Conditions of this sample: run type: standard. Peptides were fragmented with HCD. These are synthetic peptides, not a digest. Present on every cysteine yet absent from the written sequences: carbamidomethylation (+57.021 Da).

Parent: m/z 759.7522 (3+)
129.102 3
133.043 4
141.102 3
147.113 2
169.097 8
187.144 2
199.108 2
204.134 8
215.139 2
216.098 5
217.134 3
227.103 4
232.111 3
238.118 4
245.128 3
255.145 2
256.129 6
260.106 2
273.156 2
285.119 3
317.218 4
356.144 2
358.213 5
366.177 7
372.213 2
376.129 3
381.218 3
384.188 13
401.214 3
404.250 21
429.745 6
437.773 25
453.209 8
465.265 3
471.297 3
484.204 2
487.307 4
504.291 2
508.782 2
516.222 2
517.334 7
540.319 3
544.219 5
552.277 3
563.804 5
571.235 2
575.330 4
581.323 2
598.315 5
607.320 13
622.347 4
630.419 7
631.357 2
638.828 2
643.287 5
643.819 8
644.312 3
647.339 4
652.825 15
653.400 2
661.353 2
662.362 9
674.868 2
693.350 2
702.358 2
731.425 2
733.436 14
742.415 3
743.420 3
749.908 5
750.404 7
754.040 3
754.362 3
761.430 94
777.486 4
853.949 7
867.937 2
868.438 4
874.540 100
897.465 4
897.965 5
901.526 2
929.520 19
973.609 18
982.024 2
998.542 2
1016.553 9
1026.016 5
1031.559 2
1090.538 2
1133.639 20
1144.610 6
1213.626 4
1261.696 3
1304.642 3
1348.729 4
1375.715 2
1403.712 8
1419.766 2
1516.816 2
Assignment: ARYLASVPASQCVPFLISLGK, firm, 99%
PTMs: only the fixed ones | Mass error: -0.1 ppm | Intensity explained: 81% | Neutral mass: 2276.235 Da
Peak labels:
y1	147.113
y2	204.134
y3	317.218
y4	404.250
y5	517.334
y6	630.419
y7	777.486
y8	874.540
y8++	437.773
y9	973.609
y9++	487.307
y10	1133.639
y11	1261.696
y11++	631.357
y12	1348.729
y12++	674.868
y13	1419.766
y14	1516.816
b4	504.291
b5	575.330
b6	662.362
b7	761.430
b7++	381.218
b8++	429.745
b9	929.520
b9++	465.265
b10	1016.553
b10++	508.782
b11	1144.610
b12	1304.642
b12++	652.825
b13	1403.712
b13++	702.358
y1-H2O	129.102
y11-H2O++	622.347
y14-H2O++	749.908
y14-NH3++	750.404
b7-H2O	743.420
b7-H2O++	372.213
b10-H2O	998.542
b11-H2O++	563.804
b12-H2O++	643.819
b12-NH3++	644.312
b13-H2O++	693.350
a7	733.436
a9	901.526
a13	1375.715
internal-PA-CO	141.102
internal-PA	169.097
internal-SQ	216.098
internal-PF-CO	217.134
internal-CV-CO	232.111
internal-PAS-H2O	238.118
internal-PF	245.128
internal-PAS	256.129
internal-CV	260.106
internal-PFL	358.213
internal-SQC	376.129
internal-PASQ	384.188
internal-PFLI	471.297
internal-PASQC	544.219
internal-PASQCV	643.287
immonium C(cam)	133.043